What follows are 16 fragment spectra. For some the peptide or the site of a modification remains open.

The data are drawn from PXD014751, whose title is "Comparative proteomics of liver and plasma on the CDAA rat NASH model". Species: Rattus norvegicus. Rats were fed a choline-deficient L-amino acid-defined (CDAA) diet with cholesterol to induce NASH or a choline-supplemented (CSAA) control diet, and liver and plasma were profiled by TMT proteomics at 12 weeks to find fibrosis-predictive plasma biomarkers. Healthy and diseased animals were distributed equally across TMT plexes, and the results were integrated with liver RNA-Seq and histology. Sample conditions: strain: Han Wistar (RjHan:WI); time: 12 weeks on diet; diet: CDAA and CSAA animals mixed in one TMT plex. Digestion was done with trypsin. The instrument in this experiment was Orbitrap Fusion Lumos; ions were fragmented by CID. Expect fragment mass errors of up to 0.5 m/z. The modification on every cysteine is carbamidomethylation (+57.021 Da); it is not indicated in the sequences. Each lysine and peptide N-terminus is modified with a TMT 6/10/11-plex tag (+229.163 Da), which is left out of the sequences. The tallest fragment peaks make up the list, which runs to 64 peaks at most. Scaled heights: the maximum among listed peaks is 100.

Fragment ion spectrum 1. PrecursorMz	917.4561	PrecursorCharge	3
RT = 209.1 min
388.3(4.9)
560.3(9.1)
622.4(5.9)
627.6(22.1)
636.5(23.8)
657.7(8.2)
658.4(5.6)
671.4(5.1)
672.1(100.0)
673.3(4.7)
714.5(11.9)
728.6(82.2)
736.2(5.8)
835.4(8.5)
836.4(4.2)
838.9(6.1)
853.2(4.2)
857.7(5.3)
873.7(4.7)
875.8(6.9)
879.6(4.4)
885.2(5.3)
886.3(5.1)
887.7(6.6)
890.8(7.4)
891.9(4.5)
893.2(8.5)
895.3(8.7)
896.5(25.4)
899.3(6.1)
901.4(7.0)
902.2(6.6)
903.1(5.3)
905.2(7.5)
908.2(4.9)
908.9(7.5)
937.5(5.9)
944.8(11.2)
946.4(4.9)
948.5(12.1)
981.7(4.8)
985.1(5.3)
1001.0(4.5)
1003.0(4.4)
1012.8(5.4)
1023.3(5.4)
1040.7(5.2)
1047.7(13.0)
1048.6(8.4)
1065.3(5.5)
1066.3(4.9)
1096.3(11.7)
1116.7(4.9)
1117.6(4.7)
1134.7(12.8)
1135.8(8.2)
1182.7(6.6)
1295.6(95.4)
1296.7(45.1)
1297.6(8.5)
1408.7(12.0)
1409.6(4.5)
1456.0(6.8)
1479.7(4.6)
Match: ALEEYLVSHAIPCYSLDGDNVR
Certainty: high, 99%
Stretches of unproven order: A1-Y5, P12-D17, G18-D19, N20-R22
Peak identities:
| m/z | ion |
|---|---|
| 388.3 | y3 |
| 560.3 | y5 |
| 1295.6 | y11 |
| 1408.7 | y12 |
| 1479.7 | y13 |
| 835.4 | b5 |
| 948.5 | b6 |
| 1047.7 | b7 |
| 1134.7 | b8 |
| 636.5 | b9++ |
| 672.1 | b10++ |
| 1456.0 | b11 |
| 728.6 | b11++ |
| 1096.3 | b17++ |
| 1116.7 | b8-H2O |
| 627.6 | b9-H2O++ |
| 836.4 | b5 isotope |
| 1048.6 | b7 isotope |
| 1135.8 | b8 isotope |
| 1296.7 | y11 isotope |
| 1409.6 | y12 isotope |

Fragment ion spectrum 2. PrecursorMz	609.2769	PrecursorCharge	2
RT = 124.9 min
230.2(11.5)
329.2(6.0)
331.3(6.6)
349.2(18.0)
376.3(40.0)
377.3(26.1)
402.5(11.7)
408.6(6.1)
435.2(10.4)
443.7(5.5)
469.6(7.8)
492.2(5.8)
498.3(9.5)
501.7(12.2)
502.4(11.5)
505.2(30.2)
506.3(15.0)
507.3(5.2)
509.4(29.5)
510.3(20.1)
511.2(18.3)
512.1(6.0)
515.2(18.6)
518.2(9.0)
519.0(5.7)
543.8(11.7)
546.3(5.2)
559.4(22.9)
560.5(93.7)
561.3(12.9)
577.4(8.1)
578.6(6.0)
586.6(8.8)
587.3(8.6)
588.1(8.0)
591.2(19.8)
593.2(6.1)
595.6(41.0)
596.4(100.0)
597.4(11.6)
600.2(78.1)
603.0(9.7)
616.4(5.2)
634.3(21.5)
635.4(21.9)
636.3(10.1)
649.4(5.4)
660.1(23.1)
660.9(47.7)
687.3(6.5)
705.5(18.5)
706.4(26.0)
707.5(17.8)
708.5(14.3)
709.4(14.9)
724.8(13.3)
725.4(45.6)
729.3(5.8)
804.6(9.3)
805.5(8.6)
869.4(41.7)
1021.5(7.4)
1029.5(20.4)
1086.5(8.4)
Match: TGTCGYCGL
Certainty: fairly high, 90%
Stretches of unproven order: G2-T3
Peak identities:
| m/z | ion |
|---|---|
| 349.2 | y3 |
| 729.3 | y6 |
| 331.3 | b1 |
| 649.4 | b4 |
| 706.4 | b5 |
| 869.4 | b6 |
| 1029.5 | b7 |
| 1086.5 | b8 |
| 600.2 | prec-H2O++ |

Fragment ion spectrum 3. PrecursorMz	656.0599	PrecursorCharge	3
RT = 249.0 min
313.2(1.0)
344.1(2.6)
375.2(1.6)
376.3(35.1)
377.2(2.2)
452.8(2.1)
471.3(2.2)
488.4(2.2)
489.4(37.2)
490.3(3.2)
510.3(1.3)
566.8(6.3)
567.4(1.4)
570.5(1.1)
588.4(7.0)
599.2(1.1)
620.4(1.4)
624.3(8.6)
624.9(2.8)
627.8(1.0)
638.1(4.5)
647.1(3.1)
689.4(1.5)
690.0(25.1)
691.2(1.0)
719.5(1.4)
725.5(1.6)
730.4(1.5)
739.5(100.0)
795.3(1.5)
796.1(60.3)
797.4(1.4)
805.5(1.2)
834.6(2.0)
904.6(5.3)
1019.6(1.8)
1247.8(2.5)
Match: VISYLVDLDMVLK
Certainty: high, 99%
Stretches of unproven order: V1-Y4, L5-V6
Peak identities:
| m/z | ion |
|---|---|
| 376.3 | y1 |
| 489.4 | y2 |
| 588.4 | y3 |
| 834.6 | y5 |
| 638.1 | y9++ |
| 904.6 | b6 |
| 452.8 | b6++ |
| 1019.6 | b7 |
| 566.8 | b8++ |
| 1247.8 | b9 |
| 624.3 | b9++ |
| 690.0 | b10++ |
| 739.5 | b11++ |
| 796.1 | b12++ |
| 471.3 | y2-H2O |
| 377.2 | y1 isotope |
| 490.3 | y2 isotope |

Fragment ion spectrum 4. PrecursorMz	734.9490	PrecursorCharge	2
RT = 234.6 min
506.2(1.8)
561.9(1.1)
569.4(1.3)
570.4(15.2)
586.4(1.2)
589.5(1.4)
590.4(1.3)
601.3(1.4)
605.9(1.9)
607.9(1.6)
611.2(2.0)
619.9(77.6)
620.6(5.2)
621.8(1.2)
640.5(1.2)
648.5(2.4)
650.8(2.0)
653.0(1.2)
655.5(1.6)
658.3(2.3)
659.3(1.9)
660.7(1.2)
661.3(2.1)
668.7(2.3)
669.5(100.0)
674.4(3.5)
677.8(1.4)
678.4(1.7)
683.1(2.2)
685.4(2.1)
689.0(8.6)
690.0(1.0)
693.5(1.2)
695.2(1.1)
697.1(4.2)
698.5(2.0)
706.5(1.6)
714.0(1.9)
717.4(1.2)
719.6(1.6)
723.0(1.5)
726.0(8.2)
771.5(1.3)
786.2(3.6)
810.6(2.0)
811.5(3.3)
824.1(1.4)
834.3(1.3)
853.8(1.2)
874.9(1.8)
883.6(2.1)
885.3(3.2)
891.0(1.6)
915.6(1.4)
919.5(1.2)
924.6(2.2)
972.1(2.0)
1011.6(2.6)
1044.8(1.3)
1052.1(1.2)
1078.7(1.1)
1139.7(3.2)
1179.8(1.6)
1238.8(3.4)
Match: LLLENAQQVVL
Certainty: fairly high, 90%
Stretches of unproven order: L1-Q7, V10-L11
Peak identities:
| m/z | ion |
|---|---|
| 1011.6 | b7 |
| 1139.7 | b8 |
| 1238.8 | b9 |
| 726.0 | prec-H2O++ |

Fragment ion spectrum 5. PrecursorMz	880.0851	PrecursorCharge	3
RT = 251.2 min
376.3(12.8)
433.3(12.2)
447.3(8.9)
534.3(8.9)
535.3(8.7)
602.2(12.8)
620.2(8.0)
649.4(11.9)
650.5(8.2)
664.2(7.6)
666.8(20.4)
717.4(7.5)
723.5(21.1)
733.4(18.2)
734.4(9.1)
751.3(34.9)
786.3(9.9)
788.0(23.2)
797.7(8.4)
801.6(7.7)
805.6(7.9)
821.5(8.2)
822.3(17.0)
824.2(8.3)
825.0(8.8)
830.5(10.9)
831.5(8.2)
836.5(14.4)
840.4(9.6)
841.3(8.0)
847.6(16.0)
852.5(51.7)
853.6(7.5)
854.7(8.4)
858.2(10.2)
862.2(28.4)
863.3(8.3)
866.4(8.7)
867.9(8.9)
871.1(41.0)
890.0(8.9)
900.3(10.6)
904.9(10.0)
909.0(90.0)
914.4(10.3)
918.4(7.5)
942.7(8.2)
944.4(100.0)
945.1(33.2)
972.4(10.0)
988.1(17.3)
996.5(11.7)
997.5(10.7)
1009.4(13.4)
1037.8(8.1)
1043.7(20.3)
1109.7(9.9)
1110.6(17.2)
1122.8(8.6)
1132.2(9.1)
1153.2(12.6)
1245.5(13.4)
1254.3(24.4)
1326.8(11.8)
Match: IGFPETAEEELEEIASENSDSI
Certainty: low, 60%
Peak identities:
| m/z | ion |
|---|---|
| 664.2 | y6 |
| 751.3 | y7 |
| 822.3 | y8 |
| 723.5 | b11++ |
| 788.0 | b12++ |
| 852.5 | b13++ |
| 909.0 | b14++ |
| 944.4 | b15++ |
| 988.1 | b16++ |
| 1109.7 | b18++ |
| 1153.2 | b19++ |
| 1254.3 | b21++ |
| 733.4 | y7-H2O |
| 918.4 | y9-NH3 |
| 1043.7 | b17-H2O++ |
| 734.4 | y7-H2O isotope |

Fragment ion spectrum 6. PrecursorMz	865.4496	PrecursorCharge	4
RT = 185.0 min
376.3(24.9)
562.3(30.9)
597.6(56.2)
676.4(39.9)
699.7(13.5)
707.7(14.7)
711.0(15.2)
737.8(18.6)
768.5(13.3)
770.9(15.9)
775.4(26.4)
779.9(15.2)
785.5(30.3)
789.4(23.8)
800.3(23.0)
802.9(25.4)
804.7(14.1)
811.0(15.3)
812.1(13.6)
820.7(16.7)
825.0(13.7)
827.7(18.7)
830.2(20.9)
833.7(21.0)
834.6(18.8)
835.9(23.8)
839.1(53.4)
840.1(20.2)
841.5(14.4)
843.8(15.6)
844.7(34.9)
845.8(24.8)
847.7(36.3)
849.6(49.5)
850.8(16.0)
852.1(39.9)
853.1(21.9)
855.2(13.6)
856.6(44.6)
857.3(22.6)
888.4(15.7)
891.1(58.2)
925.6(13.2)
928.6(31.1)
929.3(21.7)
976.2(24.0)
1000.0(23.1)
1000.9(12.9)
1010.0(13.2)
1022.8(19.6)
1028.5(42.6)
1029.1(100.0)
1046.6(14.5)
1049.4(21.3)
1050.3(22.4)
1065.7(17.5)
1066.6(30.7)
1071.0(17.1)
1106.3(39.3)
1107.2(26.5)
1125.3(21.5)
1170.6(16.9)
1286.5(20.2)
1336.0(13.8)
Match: QIYSKDPENCQEFLGSSEVINWK
Certainty: fairly high, 90%
Stretches of unproven order: Q1-D6, P7-C10, Q11-E12, G15-E18
Peak identities:
| m/z | ion |
|---|---|
| 376.3 | y1 |
| 562.3 | y2 |
| 676.4 | y3 |
| 789.4 | y4 |
| 888.4 | y5 |
| 597.6 | b6++ |
| 847.7 | b10++ |
| 976.2 | b12++ |
| 1049.4 | b13++ |
| 1106.3 | b14++ |
| 1286.5 | b18++ |
| 1336.0 | b19++ |

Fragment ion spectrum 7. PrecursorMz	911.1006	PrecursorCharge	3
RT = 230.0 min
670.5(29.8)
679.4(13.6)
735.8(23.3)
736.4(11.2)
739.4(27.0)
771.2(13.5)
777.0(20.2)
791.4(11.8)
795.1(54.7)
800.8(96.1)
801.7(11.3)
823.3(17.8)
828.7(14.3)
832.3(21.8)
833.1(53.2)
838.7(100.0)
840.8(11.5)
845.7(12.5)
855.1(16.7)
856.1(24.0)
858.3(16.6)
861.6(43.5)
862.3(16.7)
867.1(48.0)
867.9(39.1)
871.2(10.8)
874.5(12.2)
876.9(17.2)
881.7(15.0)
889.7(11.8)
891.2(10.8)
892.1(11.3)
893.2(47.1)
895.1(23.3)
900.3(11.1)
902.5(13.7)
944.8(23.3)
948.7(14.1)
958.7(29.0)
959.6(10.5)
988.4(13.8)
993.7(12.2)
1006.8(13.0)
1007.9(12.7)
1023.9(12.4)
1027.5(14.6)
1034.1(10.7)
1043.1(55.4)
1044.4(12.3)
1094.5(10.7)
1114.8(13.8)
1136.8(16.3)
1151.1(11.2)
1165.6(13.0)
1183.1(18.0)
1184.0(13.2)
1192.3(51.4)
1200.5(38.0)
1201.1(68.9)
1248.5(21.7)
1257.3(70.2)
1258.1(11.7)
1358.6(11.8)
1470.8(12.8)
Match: LSDFGQETSYIEDNSNQNGAISL
Certainty: low, 60%
Peak identities:
| m/z | ion |
|---|---|
| 1470.8 | b11 |
| 735.8 | b11++ |
| 800.8 | b12++ |
| 958.7 | b15++ |
| 1136.8 | b18++ |
| 1200.5 | b20++ |
| 1257.3 | b21++ |
| 988.4 | b7-H2O |

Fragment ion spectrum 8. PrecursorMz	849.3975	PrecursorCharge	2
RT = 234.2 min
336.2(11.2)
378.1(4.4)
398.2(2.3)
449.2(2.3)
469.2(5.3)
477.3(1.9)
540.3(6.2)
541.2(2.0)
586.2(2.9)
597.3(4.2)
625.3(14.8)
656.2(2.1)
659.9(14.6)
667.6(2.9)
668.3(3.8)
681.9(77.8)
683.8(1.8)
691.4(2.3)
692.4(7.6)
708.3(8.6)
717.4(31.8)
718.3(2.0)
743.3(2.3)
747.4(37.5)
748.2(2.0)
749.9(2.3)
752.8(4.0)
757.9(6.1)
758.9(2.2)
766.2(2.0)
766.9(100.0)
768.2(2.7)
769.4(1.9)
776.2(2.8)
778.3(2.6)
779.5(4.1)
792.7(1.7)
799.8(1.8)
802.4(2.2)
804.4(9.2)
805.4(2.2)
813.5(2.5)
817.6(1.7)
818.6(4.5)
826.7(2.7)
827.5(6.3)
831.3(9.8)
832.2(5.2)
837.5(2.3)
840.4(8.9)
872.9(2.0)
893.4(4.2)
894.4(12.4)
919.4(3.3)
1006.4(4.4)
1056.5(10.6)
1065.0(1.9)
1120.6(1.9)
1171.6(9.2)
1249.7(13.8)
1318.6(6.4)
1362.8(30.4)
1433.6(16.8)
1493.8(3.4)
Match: EYGISDPEEIMW
Certainty: fairly high, 90%
Stretches of unproven order: E1-I4, P7-E8
Peak identities:
| m/z | ion |
|---|---|
| 336.2 | y2 |
| 449.2 | y3 |
| 804.4 | y6 |
| 919.4 | y7 |
| 1006.4 | y8 |
| 692.4 | b4 |
| 779.5 | b5 |
| 894.4 | b6 |
| 1120.6 | b8 |
| 1249.7 | b9 |
| 1362.8 | b10 |
| 1493.8 | b11 |
| 840.4 | prec-H2O++ |
| 805.4 | y6 isotope |

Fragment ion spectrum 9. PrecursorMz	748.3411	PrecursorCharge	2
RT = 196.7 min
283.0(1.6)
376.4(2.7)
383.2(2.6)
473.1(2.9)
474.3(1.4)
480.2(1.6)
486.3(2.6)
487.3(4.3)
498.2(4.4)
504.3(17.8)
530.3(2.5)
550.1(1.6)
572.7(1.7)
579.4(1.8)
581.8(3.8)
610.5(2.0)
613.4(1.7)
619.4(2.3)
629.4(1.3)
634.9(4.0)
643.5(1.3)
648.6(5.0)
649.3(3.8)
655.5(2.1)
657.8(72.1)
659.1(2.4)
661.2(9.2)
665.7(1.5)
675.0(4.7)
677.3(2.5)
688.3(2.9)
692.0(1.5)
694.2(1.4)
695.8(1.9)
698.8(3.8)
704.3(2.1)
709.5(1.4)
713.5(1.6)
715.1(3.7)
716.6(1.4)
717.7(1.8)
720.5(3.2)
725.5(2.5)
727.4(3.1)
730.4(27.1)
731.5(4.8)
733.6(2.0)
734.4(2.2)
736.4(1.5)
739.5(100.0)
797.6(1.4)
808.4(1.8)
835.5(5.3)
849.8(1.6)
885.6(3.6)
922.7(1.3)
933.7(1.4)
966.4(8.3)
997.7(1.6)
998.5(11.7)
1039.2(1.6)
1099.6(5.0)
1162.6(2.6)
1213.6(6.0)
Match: DDLDFYTNTY
Certainty: high, 99%
Stretches of unproven order: D1-D4, T9-Y10
Peak identities:
| m/z | ion |
|---|---|
| 498.2 | y4 |
| 661.2 | y5 |
| 688.3 | b4 |
| 835.5 | b5 |
| 998.5 | b6 |
| 1099.6 | b7 |
| 1213.6 | b8 |
| 739.5 | prec-H2O++ |

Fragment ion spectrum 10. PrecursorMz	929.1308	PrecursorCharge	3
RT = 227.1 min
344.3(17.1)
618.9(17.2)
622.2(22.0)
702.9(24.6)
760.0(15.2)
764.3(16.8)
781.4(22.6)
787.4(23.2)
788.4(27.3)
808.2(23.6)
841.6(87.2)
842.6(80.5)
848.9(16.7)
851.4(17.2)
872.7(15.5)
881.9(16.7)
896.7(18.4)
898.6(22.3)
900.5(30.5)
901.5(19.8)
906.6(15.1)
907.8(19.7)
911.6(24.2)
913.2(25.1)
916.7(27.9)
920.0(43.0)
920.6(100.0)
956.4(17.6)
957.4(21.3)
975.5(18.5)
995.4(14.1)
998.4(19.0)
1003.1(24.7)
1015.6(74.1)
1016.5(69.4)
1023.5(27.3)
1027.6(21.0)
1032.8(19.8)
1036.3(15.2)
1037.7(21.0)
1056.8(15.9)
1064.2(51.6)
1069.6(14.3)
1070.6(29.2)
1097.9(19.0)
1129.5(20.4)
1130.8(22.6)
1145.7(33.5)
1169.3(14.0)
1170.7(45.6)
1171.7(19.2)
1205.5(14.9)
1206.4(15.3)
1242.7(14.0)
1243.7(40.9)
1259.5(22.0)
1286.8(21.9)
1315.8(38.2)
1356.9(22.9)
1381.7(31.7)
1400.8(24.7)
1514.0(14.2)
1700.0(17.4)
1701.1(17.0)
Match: SYWDLEFPHPISPNVDYIGGLH
Certainty: high, 99%
Stretches of unproven order: S1-D4, L5-E6, P10-I11, P13-N14, V15-D16, I18-G20
Peak identities:
| m/z | ion |
|---|---|
| 1381.7 | y13 |
| 760.0 | y14++ |
| 881.9 | y16++ |
| 1003.1 | y18++ |
| 781.4 | b4 |
| 1023.5 | b6 |
| 1170.7 | b7 |
| 702.9 | b9++ |
| 808.2 | b11++ |
| 851.4 | b12++ |
| 957.4 | b14++ |
| 1064.2 | b16++ |
| 1145.7 | b17++ |
| 1259.5 | b20++ |
| 1315.8 | b21++ |

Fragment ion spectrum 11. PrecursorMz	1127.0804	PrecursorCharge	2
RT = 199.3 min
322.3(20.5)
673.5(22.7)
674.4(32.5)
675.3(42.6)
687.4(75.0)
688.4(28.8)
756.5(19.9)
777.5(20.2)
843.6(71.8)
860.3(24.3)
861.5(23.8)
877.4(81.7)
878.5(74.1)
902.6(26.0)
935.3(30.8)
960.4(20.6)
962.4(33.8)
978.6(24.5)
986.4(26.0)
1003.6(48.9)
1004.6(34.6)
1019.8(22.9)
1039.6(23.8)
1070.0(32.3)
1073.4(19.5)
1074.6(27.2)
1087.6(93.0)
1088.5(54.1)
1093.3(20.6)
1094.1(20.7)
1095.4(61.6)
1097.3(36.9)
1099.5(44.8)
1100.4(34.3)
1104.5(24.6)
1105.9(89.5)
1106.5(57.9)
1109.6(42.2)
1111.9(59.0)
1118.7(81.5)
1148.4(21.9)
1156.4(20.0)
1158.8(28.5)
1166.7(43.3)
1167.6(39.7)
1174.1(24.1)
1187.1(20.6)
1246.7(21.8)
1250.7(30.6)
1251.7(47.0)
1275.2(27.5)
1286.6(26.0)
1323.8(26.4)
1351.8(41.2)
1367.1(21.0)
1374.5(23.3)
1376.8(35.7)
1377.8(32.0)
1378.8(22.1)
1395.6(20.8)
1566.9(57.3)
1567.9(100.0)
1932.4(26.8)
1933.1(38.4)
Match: ALSADNTTYPLPETLDFR
Certainty: fairly high, 90%
Stretches of unproven order: A1-D5, N6-T7, P10-L11, P12-D16, F17-R18
Peak identities:
| m/z | ion |
|---|---|
| 322.3 | y2 |
| 1087.6 | y9 |
| 1250.7 | y10 |
| 1351.8 | y11 |
| 1566.9 | y13 |
| 687.4 | b5 |
| 902.6 | b7 |
| 1003.6 | b8 |
| 1166.7 | b9 |
| 1376.8 | b11 |
| 1246.7 | b10-NH3 |
| 877.4 | y7 or y15++ |
| 688.4 | b5 isotope |
| 1004.6 | b8 isotope |
| 1088.5 | y9 isotope |
| 1167.6 | b9 isotope |
| 1377.8 | b11 isotope |

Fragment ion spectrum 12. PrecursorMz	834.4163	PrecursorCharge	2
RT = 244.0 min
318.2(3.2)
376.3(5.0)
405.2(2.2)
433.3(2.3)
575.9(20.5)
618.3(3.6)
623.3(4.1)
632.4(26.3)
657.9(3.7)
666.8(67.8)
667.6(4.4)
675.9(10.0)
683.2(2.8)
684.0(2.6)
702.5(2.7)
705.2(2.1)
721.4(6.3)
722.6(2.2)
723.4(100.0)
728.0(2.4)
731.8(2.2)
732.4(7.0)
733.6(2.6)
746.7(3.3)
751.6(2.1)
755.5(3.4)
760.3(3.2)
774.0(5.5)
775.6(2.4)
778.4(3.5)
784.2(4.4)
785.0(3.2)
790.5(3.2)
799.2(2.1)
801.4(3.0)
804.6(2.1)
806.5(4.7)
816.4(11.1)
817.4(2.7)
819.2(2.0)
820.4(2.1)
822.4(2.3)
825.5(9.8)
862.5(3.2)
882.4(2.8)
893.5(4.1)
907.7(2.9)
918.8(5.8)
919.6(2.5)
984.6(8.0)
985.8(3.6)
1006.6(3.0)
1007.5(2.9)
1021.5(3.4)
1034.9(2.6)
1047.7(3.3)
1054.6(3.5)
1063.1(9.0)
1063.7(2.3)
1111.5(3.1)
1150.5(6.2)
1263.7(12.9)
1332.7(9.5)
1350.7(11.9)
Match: FLQDCQELSLW
Certainty: fairly high, 90%
Stretches of unproven order: F1-C5, L10-W11
Peak identities:
| m/z | ion |
|---|---|
| 318.2 | y2 |
| 405.2 | y3 |
| 893.5 | b5 |
| 1021.5 | b6 |
| 1150.5 | b7 |
| 1263.7 | b8 |
| 1350.7 | b9 |
| 1332.7 | b9-H2O |
| 825.5 | prec-H2O++ |

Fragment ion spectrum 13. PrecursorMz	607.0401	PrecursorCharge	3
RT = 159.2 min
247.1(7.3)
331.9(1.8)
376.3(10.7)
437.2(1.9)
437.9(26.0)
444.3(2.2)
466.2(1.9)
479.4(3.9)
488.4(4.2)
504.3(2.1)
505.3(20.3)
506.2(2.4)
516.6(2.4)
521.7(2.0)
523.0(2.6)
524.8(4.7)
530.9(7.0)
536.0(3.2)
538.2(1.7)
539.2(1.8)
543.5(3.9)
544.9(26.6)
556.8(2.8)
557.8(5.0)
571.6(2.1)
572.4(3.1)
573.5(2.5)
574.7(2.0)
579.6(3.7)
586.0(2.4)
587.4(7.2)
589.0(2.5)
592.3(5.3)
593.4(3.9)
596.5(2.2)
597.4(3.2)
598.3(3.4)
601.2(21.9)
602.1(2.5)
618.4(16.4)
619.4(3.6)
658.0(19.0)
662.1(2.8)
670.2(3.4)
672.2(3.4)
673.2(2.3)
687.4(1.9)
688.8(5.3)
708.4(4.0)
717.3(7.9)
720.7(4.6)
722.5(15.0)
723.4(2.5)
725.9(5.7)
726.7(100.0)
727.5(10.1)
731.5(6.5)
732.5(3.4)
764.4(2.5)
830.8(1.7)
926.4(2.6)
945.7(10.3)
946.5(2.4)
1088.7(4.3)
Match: RYLPDTLLLEK
Certainty: high, 99%
Stretches of unproven order: R1-P4, T6-L7
Peak identities:
| m/z | ion |
|---|---|
| 376.3 | y1 |
| 505.3 | y2 |
| 618.4 | y3 |
| 731.5 | y4 |
| 945.7 | y6 |
| 530.9 | y7++ |
| 437.9 | b5++ |
| 1088.7 | b7 |
| 544.9 | b7++ |
| 658.0 | b9++ |
| 722.5 | b10++ |
| 506.2 | y2 isotope |
| 619.4 | y3 isotope |
| 732.5 | y4 isotope |
| 946.5 | y6 isotope |

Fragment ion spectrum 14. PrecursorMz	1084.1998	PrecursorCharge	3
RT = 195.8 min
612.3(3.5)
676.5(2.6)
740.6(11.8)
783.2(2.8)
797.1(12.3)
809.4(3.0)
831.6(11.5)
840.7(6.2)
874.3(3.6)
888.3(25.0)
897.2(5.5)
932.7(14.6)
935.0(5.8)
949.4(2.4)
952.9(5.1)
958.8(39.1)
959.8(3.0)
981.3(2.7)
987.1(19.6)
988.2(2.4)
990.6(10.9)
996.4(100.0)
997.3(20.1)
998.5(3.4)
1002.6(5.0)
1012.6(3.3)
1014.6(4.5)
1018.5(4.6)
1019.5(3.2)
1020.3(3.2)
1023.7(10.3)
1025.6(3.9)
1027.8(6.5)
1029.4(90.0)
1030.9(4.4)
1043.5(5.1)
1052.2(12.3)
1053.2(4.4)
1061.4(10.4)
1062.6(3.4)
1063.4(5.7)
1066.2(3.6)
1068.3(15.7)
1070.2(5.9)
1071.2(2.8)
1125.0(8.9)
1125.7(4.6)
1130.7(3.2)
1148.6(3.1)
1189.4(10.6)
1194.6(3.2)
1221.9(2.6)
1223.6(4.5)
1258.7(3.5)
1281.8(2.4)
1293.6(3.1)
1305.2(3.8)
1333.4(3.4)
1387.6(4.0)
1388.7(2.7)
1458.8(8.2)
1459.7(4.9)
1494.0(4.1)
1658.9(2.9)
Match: QAQDHWLDQQLSIAEQQQCQHAIVF
Certainty: high, 99%
Stretches of unproven order: Q1-H5, W6-D8, S12-I13, C19-A22
Peak identities:
| m/z | ion |
|---|---|
| 874.3 | y7 |
| 1002.6 | y8 |
| 1130.7 | y9 |
| 1258.7 | y10 |
| 1387.6 | y11 |
| 1458.8 | y12 |
| 1658.9 | y14 |
| 1014.6 | y17++ |
| 1221.9 | y20++ |
| 809.4 | b5 |
| 1223.6 | b8 |
| 612.3 | b8++ |
| 676.5 | b9++ |
| 740.6 | b10++ |
| 797.1 | b11++ |
| 897.2 | b13++ |
| 932.7 | b14++ |
| 1061.4 | b16++ |
| 1125.0 | b17++ |
| 1189.4 | b18++ |
| 958.8 | b22+++ |
| 1494.0 | b23++ |
| 996.4 | b23+++ |
| 1029.4 | b24+++ |
| 831.6 | b12-H2O++ |
| 1052.2 | b16-H2O++ |
| 1388.7 | y11 isotope |
| 1459.7 | y12 isotope |

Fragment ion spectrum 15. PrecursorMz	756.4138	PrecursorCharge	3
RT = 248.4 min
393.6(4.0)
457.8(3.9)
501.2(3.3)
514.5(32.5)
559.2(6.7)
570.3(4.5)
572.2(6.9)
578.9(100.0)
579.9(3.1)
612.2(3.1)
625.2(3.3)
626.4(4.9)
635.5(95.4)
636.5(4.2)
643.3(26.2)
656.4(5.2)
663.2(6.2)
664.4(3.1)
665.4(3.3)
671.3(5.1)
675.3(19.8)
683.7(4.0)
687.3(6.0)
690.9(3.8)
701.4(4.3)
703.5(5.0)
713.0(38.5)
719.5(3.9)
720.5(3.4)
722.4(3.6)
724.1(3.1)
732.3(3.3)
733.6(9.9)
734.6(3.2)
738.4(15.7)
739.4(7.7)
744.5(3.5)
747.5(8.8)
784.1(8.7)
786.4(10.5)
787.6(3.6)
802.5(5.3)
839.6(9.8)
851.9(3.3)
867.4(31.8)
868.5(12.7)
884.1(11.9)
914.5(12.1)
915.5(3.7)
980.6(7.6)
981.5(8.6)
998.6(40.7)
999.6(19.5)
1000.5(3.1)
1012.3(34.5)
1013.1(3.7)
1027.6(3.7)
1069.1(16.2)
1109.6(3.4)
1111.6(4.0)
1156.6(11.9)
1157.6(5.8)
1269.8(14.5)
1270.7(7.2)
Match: QDDVVQLELPVTEAQQLL
Certainty: high, 99%
Stretches of unproven order: Q1-V4, P10-V11, E13-A14
Peak identities:
| m/z | ion |
|---|---|
| 701.4 | y6 |
| 802.5 | y7 |
| 998.6 | y9 |
| 1111.6 | y10 |
| 687.3 | b4 |
| 786.4 | b5 |
| 914.5 | b6 |
| 1027.6 | b7 |
| 514.5 | b7++ |
| 1156.6 | b8 |
| 578.9 | b8++ |
| 1269.8 | b9 |
| 635.5 | b9++ |
| 733.6 | b11++ |
| 784.1 | b12++ |
| 884.1 | b14++ |
| 1012.3 | b16++ |
| 980.6 | y9-H2O |
| 981.5 | y9-NH3 |
| 570.3 | b3-H2O |
| 626.4 | b9-H2O++ |
| 839.6 | b13-H2O++ |
| 787.6 | b5 isotope |
| 915.5 | b6 isotope |
| 999.6 | y9 isotope |
| 1157.6 | b8 isotope |
| 1270.7 | b9 isotope |

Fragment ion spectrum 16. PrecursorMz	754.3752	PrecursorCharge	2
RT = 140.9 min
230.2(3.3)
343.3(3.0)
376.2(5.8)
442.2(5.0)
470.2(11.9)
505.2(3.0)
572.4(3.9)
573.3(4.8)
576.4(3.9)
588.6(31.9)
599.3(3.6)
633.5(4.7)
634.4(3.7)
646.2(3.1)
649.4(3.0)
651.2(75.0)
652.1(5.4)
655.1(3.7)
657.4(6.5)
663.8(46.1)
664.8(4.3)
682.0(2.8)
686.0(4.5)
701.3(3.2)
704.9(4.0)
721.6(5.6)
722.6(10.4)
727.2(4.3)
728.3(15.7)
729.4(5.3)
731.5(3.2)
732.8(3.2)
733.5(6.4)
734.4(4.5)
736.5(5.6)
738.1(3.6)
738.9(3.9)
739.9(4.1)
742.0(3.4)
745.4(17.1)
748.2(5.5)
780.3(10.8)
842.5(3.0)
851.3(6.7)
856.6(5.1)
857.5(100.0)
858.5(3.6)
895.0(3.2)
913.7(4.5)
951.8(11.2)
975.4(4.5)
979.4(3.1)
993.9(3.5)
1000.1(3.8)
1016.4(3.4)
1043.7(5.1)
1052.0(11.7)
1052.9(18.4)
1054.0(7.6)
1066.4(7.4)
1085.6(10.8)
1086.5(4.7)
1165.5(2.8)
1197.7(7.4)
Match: IVSGAAEPDQEY
Certainty: high, 99%
Stretches of unproven order: G4-A5, P8-Q10, E11-Y12
Peak identities:
| m/z | ion |
|---|---|
| 651.2 | y5 |
| 780.3 | y6 |
| 851.3 | y7 |
| 979.4 | y9 |
| 1066.4 | y10 |
| 1165.5 | y11 |
| 343.3 | b1 |
| 442.2 | b2 |
| 657.4 | b5 |
| 728.3 | b6 |
| 857.5 | b7 |
| 1197.7 | b10 |
| 745.4 | prec-H2O++ |
| 652.1 | y5 isotope |
| 729.4 | b6 isotope |
| 858.5 | b7 isotope |